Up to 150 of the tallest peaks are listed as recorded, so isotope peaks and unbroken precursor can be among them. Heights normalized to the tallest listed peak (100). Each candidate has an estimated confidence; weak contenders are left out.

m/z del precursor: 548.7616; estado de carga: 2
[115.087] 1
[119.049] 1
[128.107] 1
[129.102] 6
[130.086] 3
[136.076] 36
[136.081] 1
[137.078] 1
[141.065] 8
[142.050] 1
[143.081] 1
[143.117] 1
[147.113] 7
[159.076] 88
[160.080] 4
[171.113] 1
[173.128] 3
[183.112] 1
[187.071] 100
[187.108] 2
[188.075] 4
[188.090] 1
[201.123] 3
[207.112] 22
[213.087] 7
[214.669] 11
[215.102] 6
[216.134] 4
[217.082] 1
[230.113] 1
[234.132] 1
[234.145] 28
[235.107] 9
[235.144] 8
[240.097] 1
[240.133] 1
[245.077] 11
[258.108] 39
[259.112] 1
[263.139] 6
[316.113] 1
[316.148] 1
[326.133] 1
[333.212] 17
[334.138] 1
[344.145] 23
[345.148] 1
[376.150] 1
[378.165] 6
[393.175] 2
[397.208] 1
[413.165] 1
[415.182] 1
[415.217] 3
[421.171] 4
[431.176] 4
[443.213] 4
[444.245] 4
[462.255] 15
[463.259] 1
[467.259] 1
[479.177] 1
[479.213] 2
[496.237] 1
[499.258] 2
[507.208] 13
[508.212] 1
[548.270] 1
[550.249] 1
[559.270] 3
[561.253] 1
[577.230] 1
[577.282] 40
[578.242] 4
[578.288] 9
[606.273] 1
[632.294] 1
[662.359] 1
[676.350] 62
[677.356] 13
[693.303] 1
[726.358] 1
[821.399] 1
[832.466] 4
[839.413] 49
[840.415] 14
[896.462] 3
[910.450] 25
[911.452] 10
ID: DAAYVDEVSK
Reliability: very high
Explained intensity: 90% | Backbone bonds with an ion: 8 of 9 | Order taken from the database: D1-A2
Interpreted peaks: int(AA-CO) 115.087 | y1-H2O 129.102 | y1-NH3 130.086 | Imm-Y 136.076 | Imm-Y iso1 137.078 | int(AA) 143.081 | y1 147.113 | a2 159.076 | a2 iso1 160.080 | b2 187.071 | int(VS) 187.108 | b2 iso1 188.075 | int(AY-CO) 207.112 | int(VD) 215.102 | y2-H2O 216.134 | int(DE-CO) 217.082 | a3 230.113 | y2 234.145 | int(AY) 235.107 | int(YV-CO) 235.144 | b3-H2O 240.097 | int(DE) 245.077 | b3 258.108 | b3 iso1 259.112 | int(YV) 263.139 | int(EVS) 316.148 | int(VDE-H2O) 326.133 | y3 333.212 | int(VDE) 344.145 | int(VDE) iso1 345.148 | int(YVD) 378.165 | a4 393.175 | b4 421.171 | int(DEVS) 431.176 | int(VDEV) 443.213 | y4-H2O 444.245 | y4 462.255 | y4 iso1 463.259 | int(YVDE) 507.208 | int(YVDE) iso1 508.212 | y5-H2O 559.270 | y5 577.282 | y5 iso1 578.288 | y6 676.350 | y6 iso1 677.356 | y7-H2O 821.399 | y7 839.413 | y7 iso1 840.415 | y8 910.450 | y8 iso1 911.452

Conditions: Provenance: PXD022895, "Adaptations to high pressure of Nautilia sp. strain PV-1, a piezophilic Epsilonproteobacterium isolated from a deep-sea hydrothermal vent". Sampled organism(s): Nautilia sp. PV-1. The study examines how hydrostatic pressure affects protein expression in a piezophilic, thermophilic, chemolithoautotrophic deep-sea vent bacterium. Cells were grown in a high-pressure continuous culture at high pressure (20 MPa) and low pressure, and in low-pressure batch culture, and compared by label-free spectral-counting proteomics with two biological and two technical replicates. Experimental condition: strain: PV-1; material: cells; genome: NZ_CP026530. Digestion enzyme: trypsin. MS instrument: Q Exactive HF.